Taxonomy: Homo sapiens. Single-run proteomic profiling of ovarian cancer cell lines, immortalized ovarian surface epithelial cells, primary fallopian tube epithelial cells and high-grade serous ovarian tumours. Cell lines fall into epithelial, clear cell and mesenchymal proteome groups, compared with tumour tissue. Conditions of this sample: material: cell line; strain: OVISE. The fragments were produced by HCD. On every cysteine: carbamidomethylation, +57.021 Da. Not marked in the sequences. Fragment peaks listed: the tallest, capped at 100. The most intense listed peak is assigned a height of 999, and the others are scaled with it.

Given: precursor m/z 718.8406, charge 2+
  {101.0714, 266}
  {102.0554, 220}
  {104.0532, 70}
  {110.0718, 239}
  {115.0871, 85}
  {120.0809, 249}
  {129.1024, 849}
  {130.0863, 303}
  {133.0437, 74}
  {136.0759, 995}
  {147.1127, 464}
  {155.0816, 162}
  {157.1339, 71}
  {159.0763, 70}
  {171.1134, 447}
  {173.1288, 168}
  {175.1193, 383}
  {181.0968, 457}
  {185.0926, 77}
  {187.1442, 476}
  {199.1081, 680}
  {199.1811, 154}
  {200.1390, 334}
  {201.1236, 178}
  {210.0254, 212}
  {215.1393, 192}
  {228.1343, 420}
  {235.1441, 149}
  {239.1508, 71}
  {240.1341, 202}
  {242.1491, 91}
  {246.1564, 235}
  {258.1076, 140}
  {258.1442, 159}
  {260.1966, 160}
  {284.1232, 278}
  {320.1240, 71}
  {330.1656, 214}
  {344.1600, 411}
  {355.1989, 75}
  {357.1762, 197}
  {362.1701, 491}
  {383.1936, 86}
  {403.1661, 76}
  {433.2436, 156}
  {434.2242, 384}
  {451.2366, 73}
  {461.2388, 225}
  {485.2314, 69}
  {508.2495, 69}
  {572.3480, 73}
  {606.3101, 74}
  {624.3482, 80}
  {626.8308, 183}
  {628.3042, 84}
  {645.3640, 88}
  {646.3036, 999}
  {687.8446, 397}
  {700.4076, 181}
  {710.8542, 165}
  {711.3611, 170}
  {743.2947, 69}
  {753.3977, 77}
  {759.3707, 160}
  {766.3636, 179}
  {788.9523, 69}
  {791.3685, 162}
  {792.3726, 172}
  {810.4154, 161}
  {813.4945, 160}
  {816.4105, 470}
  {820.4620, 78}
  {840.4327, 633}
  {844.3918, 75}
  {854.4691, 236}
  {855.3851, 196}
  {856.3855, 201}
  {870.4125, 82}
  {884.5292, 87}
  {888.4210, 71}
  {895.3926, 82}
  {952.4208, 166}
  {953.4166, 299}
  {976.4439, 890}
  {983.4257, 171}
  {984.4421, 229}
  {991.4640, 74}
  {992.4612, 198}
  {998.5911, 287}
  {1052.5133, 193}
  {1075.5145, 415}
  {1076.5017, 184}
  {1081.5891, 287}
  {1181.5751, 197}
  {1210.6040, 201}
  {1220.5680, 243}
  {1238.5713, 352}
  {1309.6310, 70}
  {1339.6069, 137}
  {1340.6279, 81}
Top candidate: PTYVCGLPDGTEK
Confidence: 99%
Modifications: only the fixed ones; Elemental formula: C62H97N15O22S; Theoretical neutral mass: 1435.6653 Da; Share of listed intensity explained: 45%; Bonds covered: 9 of 12; Measured neutral mass: 1435.667 Da
Ions assigned: y6 (646.3036); Imm-Y (136.0759); y9 (976.4439); y1-H2O (129.1024); b2 (199.1081); b3 (362.1701); y8 (816.4105); y1 (147.1127); b2-H2O (181.0968); a2 (171.1134); y10 (1075.5145); b3-H2O (344.1600); y4 (434.2242); y11 (1238.5713); y1-NH3 (130.0863); y11-H2O (1220.5680); b4 (461.2388); Imm-E (102.0554); b7 (791.3685); y2-H2O (258.1442); a4 (433.2436); y12 (1339.6069); GLPD internal (383.1936); b8-H2O (870.4125); Imm-C(cam) (133.0437); b8 (888.4210)